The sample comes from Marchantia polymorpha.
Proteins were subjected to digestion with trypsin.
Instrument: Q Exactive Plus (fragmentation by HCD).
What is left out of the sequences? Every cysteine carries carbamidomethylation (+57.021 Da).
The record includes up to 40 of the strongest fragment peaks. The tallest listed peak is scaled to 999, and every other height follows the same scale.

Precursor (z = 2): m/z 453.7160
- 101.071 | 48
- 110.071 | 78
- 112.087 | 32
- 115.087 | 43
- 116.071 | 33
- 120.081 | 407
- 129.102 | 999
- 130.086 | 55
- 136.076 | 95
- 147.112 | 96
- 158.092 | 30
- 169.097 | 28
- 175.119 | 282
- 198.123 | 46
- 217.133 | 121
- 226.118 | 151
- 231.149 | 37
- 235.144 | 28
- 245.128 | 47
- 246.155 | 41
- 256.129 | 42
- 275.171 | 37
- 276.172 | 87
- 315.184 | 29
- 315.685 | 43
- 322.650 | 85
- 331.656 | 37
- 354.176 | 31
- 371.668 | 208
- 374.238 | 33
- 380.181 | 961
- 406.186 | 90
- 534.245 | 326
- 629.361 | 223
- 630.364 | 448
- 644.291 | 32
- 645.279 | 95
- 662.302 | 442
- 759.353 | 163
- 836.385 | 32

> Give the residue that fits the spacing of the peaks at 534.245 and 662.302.
Observed difference: 128.057. Matching residue: glutamine (Q). Residue mass: 128.059.

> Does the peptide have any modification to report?
None.

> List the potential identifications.
  FPQQCAR, confident, 99%

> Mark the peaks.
[(175.119, "y1"), (246.155, "y2"), (406.186, "y3"), (534.245, "y4"), (662.302, "y5"), (331.656, "y5²⁺"), (759.353, "y6"), (380.181, "y6²⁺"), (245.128, "b2"), (158.092, "y1-NH3"), (645.279, "y5-NH3"), (371.668, "y6-NH3²⁺"), (217.133, "a2"), (198.123, "internal-PQ-CO"), (226.118, "internal-PQ"), (354.176, "internal-PQQ"), (101.071, "immonium Q"), (112.087, "immonium R-NH3"), (120.081, "immonium F")]

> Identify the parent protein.
Asparagine synthetase [glutamine-hydrolyzing] (AXG93_1154s1970, A0A176WT12), residues 563 to 569 (not unique: other genes encoding it, 1).

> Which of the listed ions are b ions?
b2.